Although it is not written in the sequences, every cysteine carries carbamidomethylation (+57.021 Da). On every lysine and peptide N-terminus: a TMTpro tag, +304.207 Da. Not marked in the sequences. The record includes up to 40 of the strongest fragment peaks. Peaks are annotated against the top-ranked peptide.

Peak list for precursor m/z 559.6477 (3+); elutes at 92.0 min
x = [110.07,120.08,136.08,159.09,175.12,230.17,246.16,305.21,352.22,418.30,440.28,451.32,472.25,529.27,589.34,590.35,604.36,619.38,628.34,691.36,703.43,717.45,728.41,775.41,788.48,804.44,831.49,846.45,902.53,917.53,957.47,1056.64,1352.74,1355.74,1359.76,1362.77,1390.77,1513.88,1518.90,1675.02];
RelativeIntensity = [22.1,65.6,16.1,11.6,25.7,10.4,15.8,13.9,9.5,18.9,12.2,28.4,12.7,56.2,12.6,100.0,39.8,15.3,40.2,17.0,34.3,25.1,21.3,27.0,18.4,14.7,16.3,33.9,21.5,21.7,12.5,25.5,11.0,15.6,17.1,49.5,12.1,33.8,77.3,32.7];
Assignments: 120.08 F immonium, 175.12 y1, 246.16 y2, 305.21 whole tag, 418.30 b1, 472.25 y4, 529.27 y5, 590.35 b3, 628.34 y6, 703.43 b4, 775.41 y7, 831.49 b5, 846.45 y8, 902.53 b6, 957.47 y9-NH3
ID: IGDLQAFVGPEAR
Estimated confidence: 99%
Elemental formula: C69[13C]7H122N18[15N]2O22 | Error: -0.3 ppm | Residues the ladder does not order: G2-D3, P10-E11

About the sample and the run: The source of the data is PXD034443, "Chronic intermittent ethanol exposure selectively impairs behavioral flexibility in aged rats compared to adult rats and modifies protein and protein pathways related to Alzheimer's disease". Sampled organism(s): Rattus norvegicus. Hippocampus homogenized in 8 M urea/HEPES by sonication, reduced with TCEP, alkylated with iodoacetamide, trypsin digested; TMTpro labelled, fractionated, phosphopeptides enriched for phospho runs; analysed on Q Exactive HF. Sample conditions: material: hippocampus; time: young adult (8 weeks old at start); tmt mix: ethanol gavage and water gavage rats; fraction: 5. The proteins underwent trypsin digestion. Analysis was carried out on Q Exactive HF.